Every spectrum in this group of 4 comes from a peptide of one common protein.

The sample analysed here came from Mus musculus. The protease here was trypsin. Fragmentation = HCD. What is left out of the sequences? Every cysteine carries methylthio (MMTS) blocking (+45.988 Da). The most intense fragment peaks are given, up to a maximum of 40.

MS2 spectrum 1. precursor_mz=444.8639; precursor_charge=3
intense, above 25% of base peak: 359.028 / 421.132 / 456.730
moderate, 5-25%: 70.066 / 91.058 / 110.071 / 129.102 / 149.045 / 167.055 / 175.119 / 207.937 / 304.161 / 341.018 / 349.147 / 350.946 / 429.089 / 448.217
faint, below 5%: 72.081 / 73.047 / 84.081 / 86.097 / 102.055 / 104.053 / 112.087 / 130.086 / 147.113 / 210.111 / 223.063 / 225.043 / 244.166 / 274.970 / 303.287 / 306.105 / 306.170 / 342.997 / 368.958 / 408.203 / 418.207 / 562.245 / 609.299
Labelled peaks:
| m/z | ion |
|---|---|
| 175.119 | y1 |
| 304.161 | y2 |
| 562.245 | y4 |
| 408.203 | y6^2 |
| 456.730 | y7^2 |
| 306.105 | b2 |
| 421.132 | b3 |
| 448.217 | y7-NH3^2 |
| 609.299 | int. PPREE |
| 70.066 | Imm-P |
| 102.055 | Imm-E |
| 112.087 | Imm-R-NH3 |
Possible peptides:
* CRDPPREEER, 0.99

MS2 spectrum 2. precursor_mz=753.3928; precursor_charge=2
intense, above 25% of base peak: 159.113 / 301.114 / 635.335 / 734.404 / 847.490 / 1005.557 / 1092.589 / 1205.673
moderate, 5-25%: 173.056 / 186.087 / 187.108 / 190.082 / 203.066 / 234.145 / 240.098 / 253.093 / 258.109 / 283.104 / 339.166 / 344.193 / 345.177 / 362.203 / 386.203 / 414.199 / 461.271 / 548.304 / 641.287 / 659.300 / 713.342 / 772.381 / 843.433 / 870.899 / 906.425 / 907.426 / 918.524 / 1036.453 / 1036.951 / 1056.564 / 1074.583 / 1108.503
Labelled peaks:
| m/z | ion |
|---|---|
| 234.145 | y2 |
| 362.203 | y3 |
| 461.271 | y4 |
| 548.304 | y5 |
| 635.335 | y6 |
| 734.404 | y7 |
| 847.490 | y8 |
| 918.524 | y9 |
| 1005.557 | y10 |
| 1092.589 | y11 |
| 1205.673 | y12 |
| 173.056 | b2 |
| 301.114 | b3 |
| 414.199 | b4 |
| 659.300 | b7 |
| 772.381 | b8 |
| 344.193 | y3-H2O |
| 345.177 | y3-NH3 |
| 1074.583 | y11-H2O |
| 283.104 | b3-H2O |
| 641.287 | b7-H2O |
| 386.203 | a4 |
| 159.113 | int. VS-CO |
| 186.087 | int. GQ |
| 187.108 | int. VS |
Possible peptides:
* DGQISSAIVSSVQSK, 0.99

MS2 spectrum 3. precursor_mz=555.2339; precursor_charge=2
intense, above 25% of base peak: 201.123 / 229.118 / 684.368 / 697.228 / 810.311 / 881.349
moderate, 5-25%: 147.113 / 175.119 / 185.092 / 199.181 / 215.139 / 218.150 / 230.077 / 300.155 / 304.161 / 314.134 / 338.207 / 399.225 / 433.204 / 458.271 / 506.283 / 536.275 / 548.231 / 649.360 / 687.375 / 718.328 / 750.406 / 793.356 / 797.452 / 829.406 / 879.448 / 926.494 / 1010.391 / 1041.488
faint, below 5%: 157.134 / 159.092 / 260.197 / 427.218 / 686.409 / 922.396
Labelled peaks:
| m/z | ion |
|---|---|
| 175.119 | y1 |
| 304.161 | y2 |
| 433.204 | y3 |
| 548.231 | y4 |
| 697.228 | y5 |
| 810.311 | y6 |
| 881.349 | y7 |
| 1010.391 | y8 |
| 229.118 | b2 |
| 300.155 | b3 |
| 201.123 | a2 |
Possible peptides:
* VEALCDEER, 0.99
Probable co-eluting peptide: DNETLM[Oxidation]ELK/2 at m/z 554.76, with y1 147.113, b2 230.077, y2 260.197, y4 536.275, y5 649.360, y6 750.406, y7 879.448

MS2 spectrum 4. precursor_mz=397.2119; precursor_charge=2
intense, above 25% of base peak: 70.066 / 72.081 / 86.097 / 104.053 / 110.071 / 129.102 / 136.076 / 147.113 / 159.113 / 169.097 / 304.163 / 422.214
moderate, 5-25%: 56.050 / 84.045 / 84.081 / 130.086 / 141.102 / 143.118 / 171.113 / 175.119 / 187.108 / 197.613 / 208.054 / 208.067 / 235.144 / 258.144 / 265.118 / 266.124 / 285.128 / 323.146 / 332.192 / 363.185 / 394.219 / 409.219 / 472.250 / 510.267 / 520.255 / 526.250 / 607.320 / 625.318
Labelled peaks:
| m/z | ion |
|---|---|
| 175.119 | y1 |
| 409.219 | y3 |
| 510.267 | y4 |
| 607.320 | y5 |
| 304.163 | y5^2 |
| 187.108 | b2 |
| 169.097 | b2-H2O |
| 159.113 | a2 |
| 70.066 | Imm-P |
| 72.081 | Imm-V |
| 136.076 | Imm-Y |
Possible peptides:
* SVPTAYR, 0.95

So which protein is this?
Splicing factor, suppressor of white-apricot homolog (Sfswap, Q3USH5).

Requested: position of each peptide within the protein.
VEALCDEER (106-114), CRDPPREEER (742-751), SVPTAYR (821-827), DGQISSAIVSSVQSK (907-921).

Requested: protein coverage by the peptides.
The covered part amounts to 41 of 945 residues (4%).